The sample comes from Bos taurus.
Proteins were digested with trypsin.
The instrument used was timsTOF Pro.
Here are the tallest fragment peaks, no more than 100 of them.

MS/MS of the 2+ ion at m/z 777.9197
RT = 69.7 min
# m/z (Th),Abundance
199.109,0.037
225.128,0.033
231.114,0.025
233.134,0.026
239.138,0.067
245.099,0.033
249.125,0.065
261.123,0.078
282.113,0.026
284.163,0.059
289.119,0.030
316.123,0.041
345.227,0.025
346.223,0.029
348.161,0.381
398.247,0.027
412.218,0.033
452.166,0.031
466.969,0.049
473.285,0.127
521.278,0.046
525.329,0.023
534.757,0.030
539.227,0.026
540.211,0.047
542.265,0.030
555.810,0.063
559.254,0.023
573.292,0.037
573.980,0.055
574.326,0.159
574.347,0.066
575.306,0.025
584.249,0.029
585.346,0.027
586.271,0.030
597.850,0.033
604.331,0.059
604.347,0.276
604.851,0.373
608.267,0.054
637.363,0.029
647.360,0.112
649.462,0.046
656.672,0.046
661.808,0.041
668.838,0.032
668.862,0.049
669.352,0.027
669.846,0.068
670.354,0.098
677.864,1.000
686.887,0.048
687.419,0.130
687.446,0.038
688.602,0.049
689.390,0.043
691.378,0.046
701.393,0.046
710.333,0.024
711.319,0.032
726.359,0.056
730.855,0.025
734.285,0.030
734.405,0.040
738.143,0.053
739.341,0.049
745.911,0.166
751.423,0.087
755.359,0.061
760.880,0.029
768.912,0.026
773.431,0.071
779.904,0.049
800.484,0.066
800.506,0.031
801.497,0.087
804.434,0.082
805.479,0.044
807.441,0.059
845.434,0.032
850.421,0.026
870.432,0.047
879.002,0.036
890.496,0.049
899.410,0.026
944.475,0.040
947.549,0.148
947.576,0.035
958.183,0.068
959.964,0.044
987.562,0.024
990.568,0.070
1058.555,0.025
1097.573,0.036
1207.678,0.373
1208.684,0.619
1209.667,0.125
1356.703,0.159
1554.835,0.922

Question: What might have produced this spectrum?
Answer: SLM[Oxidation]PYFLLTQAVR
How sure: very strong

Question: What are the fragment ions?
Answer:
mz,ion
284.16,b3-CH4SO
345.23,y3
348.16,b3
473.29,y4
521.28,internal PYFL
555.81,y9²⁺
574.33,y5
604.35,y10²⁺
604.85,y10²⁺ isotope
608.27,b5
668.86,y11-H2O²⁺
669.35,y11-NH3²⁺
677.86,y11²⁺
687.42,y6
734.41,y12²⁺
768.91,parent-H2O²⁺
800.51,y7
804.43,b7-CH4SO
850.42,b7-H2O
947.58,y8
1207.68,y10
1554.84,parent

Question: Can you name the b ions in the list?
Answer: b3 and b5.

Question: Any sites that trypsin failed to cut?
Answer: Missed sites: 0.

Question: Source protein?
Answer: 26S proteasome non-ATPase regulatory subunit 3 (PSMD3, Q2KJ46), residues 356 to 368.